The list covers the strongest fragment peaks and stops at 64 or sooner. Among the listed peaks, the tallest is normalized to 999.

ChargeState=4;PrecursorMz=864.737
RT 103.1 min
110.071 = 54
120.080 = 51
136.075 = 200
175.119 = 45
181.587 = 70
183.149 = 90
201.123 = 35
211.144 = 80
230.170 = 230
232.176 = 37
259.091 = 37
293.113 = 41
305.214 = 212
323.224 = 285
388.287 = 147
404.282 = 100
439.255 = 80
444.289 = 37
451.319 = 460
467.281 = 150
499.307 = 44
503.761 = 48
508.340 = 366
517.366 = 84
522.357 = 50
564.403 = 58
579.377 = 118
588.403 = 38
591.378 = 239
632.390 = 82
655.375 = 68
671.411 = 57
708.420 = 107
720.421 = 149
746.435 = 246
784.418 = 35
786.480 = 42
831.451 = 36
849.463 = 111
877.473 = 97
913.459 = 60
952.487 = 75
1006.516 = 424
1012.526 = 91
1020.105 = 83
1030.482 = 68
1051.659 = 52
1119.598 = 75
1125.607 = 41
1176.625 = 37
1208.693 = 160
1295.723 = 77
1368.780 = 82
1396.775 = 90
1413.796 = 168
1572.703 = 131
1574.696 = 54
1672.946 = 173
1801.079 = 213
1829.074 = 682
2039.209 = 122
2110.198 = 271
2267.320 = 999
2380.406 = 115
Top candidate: (+304.21)-RIQTYLESTK(+304.21)PIIDLYEEM(+15.99)GK(+304.21), 0.99
Formula: C137[13C]21H258N30[15N]6O46S | Explained intensity: 57% | Bond coverage: 12 of 20 | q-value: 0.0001 | Measured neutral mass: 3454.919 Da
Peak identities:
136.075,imm(Y)
183.149,PI-CO internal
211.144,PI internal
259.091,EE internal
293.113,YE internal
305.214,cleaved tag
439.255,PIID internal
451.319,y1
508.340,y2
591.378,y3-CH4SO
655.375,y3
720.421,y4-CH4SO
784.418,y4
786.480,b4-NH3
849.463,y5-CH4SO
913.459,y5
1012.526,y6-CH4SO
1020.105,b12 2+
1125.607,y7-CH4SO
1208.693,b7
1295.723,b8
1368.780,a9
1396.775,b9
1801.079,a10
1829.074,b10
2039.209,b12
2267.320,b14
2380.406,b15

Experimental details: Sample species: Mus musculus. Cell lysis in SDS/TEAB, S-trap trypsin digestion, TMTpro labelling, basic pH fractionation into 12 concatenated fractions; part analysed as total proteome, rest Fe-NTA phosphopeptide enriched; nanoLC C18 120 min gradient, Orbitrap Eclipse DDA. The sample: material: chondrocytes; extract: total protein (unenriched); fraction: 10. Cleavage enzyme: trypsin.